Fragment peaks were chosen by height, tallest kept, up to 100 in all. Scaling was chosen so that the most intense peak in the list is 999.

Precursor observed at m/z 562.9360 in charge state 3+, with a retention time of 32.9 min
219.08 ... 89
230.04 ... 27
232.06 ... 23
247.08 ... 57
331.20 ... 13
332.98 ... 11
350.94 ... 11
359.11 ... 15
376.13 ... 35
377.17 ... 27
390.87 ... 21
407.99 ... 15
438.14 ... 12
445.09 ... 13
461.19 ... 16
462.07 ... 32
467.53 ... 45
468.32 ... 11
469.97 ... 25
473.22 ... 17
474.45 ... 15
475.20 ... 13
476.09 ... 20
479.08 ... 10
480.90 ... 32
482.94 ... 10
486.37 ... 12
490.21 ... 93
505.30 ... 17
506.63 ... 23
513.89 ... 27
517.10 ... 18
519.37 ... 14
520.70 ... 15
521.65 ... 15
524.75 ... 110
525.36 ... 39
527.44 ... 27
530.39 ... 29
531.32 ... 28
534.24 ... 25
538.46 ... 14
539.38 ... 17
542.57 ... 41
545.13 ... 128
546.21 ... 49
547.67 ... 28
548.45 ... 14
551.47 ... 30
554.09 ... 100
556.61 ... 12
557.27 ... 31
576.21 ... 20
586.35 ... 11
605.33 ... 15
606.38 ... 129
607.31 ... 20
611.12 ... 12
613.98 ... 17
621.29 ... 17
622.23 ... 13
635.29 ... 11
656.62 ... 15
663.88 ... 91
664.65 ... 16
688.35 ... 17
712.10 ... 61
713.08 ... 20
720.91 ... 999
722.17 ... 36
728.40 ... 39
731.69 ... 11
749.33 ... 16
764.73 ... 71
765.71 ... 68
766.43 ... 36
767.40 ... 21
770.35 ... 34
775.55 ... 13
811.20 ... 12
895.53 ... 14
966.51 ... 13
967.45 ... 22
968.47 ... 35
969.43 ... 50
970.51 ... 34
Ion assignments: [(219.08, "a2"), (232.06, "y2"), (247.08, "b2"), (467.53, "y6++"), (524.75, "y7++"), (606.38, "y8++"), (663.88, "y9++"), (720.91, "y10++"), (728.40, "b10++"), (770.35, "y11++")]
Candidate peptides:
1. FVNDYDK[+229.1629]DNDGR (99%)
Elemental formula: C69[13C]4H108N19[15N]O26
Theoretical neutral mass: 1685.7848 Da
Precursor error: +0.8 ppm
Backbone bonds with an ion: 7 of 11
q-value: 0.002
Source protein: Reticulocalbin-2 (RCN2, Q14257)
Protein's organism: Homo sapiens
Neutral mass: 1685.786 Da

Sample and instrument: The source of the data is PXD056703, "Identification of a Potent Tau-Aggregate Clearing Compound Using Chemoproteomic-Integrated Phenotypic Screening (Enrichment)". The sample material stems from Homo sapiens. Protease used: trypsin. Acquisition details: instrument Orbitrap Fusion Lumos, fragmentation CID. Fragment m/z values are accurate only to about 0.5.